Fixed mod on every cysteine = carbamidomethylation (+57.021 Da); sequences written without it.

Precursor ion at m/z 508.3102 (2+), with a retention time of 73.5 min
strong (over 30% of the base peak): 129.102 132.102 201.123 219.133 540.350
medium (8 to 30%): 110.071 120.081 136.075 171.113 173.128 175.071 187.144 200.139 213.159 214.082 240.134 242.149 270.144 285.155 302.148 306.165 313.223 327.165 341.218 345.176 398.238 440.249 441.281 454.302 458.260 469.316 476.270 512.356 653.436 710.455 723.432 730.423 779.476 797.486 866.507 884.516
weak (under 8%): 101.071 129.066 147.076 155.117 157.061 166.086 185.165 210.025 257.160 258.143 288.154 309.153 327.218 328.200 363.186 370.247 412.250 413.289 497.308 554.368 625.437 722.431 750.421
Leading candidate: AKGALVLGSSL
Chance of being right: 0.99
Theoretical neutral mass: 1014.6073 Da | Explained intensity: 64% | From protein: Glycogenin-1 (GYG1, P46976) | Species: Homo sapiens | Neutral mass: 1014.606 Da | Order taken from the database: A1-K2
Interpreted peaks: 132.10 [y1+ +L], 219.13 [y2+ +S], 306.17 [y3+ +S], 363.19 [y4+ +G], 476.27 [y5+ +L], 200.14 [b2+ +AK], 257.16 [b3+ +G], 328.20 [b4+ +A], 441.28 [b5+ +L], 540.35 [b6+ +V], 653.44 [b7+ +L], 327.22 [b7++], 710.46 [b8+ +G], 797.49 [b9+ +S], 884.52 [b10+ +S], 201.12 [y2-H2O+], 288.15 [y3-H2O+], 345.18 [y4-H2O+], 458.26 [y5-H2O+], 240.13 [b3-NH3+], 779.48 [b9-H2O+], 866.51 [b10-H2O+], 413.29 [a5+], 512.36 [a6+], 625.44 [a7+], 101.07 [int. GA-CO], 129.07 [int. GA], 147.08 [int. SS-CO], 157.06 [int. SS-H2O], 171.11 [int. LG], 175.07 [int. SS], 185.17 [int. LV-CO], 213.16 [int. LV], 242.15 [int. GAL], 258.14 [int. LGS], 341.22 [int. GALV], 370.25 [int. KGAL]

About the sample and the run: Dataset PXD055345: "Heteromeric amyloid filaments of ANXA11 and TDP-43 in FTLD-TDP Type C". The sample was obtained from Homo sapiens. Sample conditions: material: prefrontal cortex, sarkosyl-insoluble filament extract; clinical group: FTLD-TDP type C; extract: sarkosyl-insoluble, chymotrypsin digest; fraction: 4. Proteins were cut into peptides with chymotrypsin. Recorded with HCD fragmentation (instrument: Q Exactive Plus).